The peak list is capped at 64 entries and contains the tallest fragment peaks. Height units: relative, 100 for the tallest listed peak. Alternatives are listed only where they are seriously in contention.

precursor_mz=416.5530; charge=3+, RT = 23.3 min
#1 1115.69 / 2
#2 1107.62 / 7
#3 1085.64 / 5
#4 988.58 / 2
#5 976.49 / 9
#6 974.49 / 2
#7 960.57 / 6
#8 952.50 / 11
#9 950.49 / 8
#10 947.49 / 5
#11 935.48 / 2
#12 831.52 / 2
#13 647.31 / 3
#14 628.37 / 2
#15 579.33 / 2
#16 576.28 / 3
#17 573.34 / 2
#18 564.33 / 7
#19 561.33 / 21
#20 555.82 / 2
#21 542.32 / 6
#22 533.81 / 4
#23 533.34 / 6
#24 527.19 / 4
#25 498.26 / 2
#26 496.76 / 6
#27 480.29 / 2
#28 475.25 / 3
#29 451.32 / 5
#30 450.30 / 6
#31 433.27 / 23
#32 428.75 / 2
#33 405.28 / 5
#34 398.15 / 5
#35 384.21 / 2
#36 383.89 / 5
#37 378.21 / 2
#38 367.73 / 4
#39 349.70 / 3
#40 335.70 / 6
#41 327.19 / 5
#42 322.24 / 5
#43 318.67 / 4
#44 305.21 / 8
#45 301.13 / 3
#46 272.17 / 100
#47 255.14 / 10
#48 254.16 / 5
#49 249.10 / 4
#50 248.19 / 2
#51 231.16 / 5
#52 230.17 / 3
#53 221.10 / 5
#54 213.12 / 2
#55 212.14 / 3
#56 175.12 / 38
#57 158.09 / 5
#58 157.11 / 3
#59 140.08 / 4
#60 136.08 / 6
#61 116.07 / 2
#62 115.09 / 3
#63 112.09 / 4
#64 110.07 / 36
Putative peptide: [TMTpro]-QQHYDPR
Estimated probability: 0.60
Competing matches: [TMTpro]-QQWNDPR 0.35
Different peptides fit this precursor.
Observed mass: 1246.637 Da
Peak labels (top candidate):
110.07: immonium H
112.09: immonium R-NH3
136.08: immonium Y
157.11: y1-H2O
158.09: y1-NH3
175.12: y1
254.16: y2-H2O
255.14: y2-NH3
272.17: y2
301.13: int HY
305.21: whole tag
349.70: b3²⁺
405.28: a1
433.27: b1
533.34: a2
561.33: b2
976.49: b5

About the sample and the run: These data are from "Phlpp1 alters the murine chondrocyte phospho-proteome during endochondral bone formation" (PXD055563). Sample: Mus musculus. Recorded for this sample: material: chondrocytes; extract: phosphopeptide enriched (Fe-NTA); fraction: 04. Protease: trypsin. The instrument used was Orbitrap Fusion Lumos.